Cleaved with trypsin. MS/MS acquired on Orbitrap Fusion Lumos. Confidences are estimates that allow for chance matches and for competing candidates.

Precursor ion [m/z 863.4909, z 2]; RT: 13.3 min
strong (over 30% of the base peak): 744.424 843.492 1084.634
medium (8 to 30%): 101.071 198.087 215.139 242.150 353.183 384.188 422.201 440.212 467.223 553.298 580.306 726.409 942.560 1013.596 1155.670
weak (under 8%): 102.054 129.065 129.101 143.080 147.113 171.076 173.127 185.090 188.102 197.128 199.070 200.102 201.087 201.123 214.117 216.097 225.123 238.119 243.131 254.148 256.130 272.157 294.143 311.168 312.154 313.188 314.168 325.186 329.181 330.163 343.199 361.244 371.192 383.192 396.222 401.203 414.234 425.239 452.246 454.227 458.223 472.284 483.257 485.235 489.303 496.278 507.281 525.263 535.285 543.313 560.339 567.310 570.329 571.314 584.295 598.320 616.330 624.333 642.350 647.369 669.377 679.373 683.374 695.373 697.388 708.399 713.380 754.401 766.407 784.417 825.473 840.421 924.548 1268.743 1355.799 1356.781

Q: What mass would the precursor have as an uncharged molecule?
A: 1724.967 Da = 2 × (m/z − 1.00728).

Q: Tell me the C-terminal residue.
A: K = lysine.

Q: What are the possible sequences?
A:
1. ELQSLAAAVVPSAQTLK [99%]

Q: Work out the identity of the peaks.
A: y1 +K 147.113, y3 +TL 361.244, y4 +Q 489.303, y5 +A 560.339, y6 +S 647.369, y7 +P 744.424, y8 +V 843.492, y9 +V 942.560, y10 +A 1013.596, y11 +A 1084.634, y12 +A 1155.670, b2 +EL 243.131, b3 +Q 371.192, b4 +S 458.223, b6 +LA 642.350, b7 +A 713.380, b8 +A 784.417, y1-H2O 129.101, y5-NH3 543.313, y7-H2O 726.409, y8-H2O 825.473, y9-H2O 924.548, b2-H2O 225.123, b3-H2O 353.183, b4-H2O 440.212, b5-H2O 553.298, b6-H2O 624.333, b7-H2O 695.373, b8-H2O 766.407, a1 102.054, a2 215.139, a3 343.199, int AA 143.080, int SL-CO 173.127, int PS 185.090, int QS-CO 188.102, int VP 197.128, int QS-H2O 198.087, int AQ 200.102, int SL 201.123, int AAA 214.117, int QS 216.097, int PSA-H2O 238.119, int LQ 242.150, int PSA 256.130, int AAAV 313.188, int LQS 329.181, int PSAQ 384.188, int AQTL 414.234, int PSAQT 485.235, int PSAQTL 598.320, imm. Q 101.071

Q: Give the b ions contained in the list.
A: b2, b3, b4, b6, b7 and b8.

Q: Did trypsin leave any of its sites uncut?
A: Missed sites: 0.